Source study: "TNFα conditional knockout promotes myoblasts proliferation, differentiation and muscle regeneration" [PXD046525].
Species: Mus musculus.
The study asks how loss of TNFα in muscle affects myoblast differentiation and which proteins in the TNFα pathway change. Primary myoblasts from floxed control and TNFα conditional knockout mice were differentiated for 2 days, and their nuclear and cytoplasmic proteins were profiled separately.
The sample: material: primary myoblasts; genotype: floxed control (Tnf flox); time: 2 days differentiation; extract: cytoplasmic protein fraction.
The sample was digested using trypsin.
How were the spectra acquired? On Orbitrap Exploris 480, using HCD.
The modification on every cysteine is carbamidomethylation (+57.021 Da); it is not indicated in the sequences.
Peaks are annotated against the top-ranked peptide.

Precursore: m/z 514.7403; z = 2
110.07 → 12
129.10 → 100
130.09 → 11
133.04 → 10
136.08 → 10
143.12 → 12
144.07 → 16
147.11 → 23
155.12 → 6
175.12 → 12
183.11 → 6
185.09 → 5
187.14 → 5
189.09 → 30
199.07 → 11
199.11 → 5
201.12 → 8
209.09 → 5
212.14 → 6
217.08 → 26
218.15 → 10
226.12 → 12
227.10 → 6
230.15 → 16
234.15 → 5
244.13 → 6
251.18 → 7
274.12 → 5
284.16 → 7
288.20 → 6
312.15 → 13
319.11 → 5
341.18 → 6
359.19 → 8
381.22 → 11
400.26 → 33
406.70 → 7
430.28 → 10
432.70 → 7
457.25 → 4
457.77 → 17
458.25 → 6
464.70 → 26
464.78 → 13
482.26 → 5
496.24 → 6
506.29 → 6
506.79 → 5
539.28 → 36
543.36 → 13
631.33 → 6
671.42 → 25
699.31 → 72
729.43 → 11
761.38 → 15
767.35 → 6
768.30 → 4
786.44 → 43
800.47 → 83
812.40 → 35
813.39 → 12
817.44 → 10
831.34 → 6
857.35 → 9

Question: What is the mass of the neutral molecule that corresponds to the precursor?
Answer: With 1.00728 as the proton mass, (m/z − 1.00728) × 2 = 1027.466 Da.

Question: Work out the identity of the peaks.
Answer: 129.10 = y1-H2O; 699.31 = y6; 539.28 = y5; 812.40 = y7; 189.09 = a2; 217.08 = b2; 147.11 = y1; 312.15 = b3-H2O; 130.09 = y1-NH3; 199.07 = b2-H2O; 381.22 = y3; 133.04 = immonium C(cam); 136.08 = immonium Y; 218.15 = y2; 201.12 = y2-NH3; 406.70 = y7++; 319.11 = internal-CGT; 482.26 = y4

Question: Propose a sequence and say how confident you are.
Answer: DTLCGTYAK 99%
Probable second peptide in the scan: TKEQLAALR, charge 2, m/z 515.30; its peaks: 175.12 = y1; 230.15 = b2; 288.20 = y2; 359.19 = b3; 430.28 = y4; 543.36 = y5; 671.42 = y6; 800.47 = y7